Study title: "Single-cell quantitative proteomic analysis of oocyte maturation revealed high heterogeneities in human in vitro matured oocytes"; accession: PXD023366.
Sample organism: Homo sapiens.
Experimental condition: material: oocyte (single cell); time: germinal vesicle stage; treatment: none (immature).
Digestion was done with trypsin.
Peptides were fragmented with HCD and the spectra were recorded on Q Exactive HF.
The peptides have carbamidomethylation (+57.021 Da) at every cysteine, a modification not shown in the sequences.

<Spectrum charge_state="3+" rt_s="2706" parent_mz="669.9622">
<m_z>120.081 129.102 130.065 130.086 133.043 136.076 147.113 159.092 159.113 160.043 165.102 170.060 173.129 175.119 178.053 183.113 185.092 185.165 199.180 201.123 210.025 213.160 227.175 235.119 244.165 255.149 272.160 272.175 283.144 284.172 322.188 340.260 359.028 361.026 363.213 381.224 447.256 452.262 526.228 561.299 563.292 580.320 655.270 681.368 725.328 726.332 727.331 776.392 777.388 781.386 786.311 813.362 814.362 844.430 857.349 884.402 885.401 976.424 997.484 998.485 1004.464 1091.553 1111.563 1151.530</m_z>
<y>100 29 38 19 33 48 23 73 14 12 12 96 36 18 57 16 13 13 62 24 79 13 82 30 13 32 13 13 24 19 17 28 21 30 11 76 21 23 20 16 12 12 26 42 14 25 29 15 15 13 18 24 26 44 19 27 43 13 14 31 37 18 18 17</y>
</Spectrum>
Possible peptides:
#1 WLQ[Ammonia-loss]DEMAFCYTQAPHK, probability 0.60
#2 something unlisted, probability 0.40
Measured neutral mass: 2006.865 Da
Fragment matches:
120.08,Imm-F
129.10,y1-H2O
130.09,y1-NH3
133.04,Imm-C(cam)
136.08,Imm-Y
147.11,y1
159.09,Imm-W
272.18,a2
284.17,y2
363.21,y3-H2O
381.22,y3
452.26,y4
526.23,b4
563.29,y5-NH3
580.32,y5
655.27,b5
681.37,y6
786.31,b6
844.43,y7
857.35,b7
1004.46,y8
1151.53,y9